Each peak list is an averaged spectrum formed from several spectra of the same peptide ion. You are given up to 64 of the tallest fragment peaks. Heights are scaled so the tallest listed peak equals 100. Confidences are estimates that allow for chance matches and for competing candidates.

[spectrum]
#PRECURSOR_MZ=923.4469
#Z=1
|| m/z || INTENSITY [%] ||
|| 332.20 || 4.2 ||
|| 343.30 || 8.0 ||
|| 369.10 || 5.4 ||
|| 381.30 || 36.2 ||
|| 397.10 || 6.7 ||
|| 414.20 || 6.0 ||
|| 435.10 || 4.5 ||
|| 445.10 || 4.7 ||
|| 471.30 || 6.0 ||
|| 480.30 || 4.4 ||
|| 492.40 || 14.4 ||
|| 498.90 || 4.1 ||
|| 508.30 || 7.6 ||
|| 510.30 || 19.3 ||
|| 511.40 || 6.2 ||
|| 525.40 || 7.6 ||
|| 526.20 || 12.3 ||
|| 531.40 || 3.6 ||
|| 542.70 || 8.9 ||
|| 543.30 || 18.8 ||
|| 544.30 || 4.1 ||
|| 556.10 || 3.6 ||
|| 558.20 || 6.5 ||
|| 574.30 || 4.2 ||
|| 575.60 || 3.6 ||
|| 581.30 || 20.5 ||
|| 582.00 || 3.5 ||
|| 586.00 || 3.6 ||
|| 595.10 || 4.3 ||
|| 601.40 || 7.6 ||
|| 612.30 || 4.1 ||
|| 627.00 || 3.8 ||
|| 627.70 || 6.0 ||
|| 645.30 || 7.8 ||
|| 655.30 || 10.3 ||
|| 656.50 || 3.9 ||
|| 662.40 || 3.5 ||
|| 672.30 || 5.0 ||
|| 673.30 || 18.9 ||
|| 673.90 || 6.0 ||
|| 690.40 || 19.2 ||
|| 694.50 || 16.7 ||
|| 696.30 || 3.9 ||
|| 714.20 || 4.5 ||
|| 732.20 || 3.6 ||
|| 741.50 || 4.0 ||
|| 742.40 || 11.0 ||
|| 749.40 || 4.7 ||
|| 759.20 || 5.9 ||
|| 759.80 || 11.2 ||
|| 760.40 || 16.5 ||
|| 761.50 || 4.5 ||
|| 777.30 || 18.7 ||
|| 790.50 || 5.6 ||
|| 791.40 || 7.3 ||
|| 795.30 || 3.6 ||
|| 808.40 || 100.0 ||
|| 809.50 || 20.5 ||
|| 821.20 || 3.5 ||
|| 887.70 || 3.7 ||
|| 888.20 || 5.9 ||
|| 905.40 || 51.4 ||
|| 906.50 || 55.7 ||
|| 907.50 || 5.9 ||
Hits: {"DNLAEFSK": "confident"}
Molecular formula: C40H62N10O15
Bond coverage: 7 of 7
Stretches of unproven order: none
Fragment assignments:
  381.30 y3
  510.30 y4
  511.40 y4 13C
  543.30 b5
  544.30 b5 13C
  581.30 y5
  690.40 b6
  694.50 y6
  777.30 b7
  808.40 y7
  809.50 y7 13C
  905.40 precursor-H2O
  906.50 precursor-NH3

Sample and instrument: Source organism: Escherichia coli. Acquired with CID fragmentation. Fragment tolerance: 0.5 m/z.